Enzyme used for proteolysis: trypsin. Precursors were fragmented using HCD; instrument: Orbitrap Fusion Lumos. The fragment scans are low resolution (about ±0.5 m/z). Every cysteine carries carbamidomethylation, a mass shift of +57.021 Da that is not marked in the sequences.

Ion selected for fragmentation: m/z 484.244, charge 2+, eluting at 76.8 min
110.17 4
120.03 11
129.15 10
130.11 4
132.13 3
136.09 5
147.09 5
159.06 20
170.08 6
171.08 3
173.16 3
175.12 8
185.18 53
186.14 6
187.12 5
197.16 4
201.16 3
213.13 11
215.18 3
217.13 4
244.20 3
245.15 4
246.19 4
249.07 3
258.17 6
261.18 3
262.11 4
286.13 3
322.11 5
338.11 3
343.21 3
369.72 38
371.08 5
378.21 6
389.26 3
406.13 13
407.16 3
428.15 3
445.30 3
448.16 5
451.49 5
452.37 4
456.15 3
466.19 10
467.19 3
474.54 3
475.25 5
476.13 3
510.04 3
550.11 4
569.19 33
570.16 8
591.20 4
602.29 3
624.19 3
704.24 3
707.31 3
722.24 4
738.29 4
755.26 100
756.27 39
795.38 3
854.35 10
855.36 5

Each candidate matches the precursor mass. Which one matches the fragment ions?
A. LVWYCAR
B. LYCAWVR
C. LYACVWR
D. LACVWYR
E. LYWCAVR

A, peptide LVWYCAR.

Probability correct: 0.99
Matched peaks:
y1	175.12
y3	406.13
y4	569.19
y5	755.26
y6	854.35
b2	213.13
b5	722.24
y5-17	738.29
b5-18	704.24
a2	185.18
immonium Y	136.09
immonium W	159.06
y3 M+1	407.16
y4 M+1	570.16
y5 M+1	756.27
y6 M+1	855.36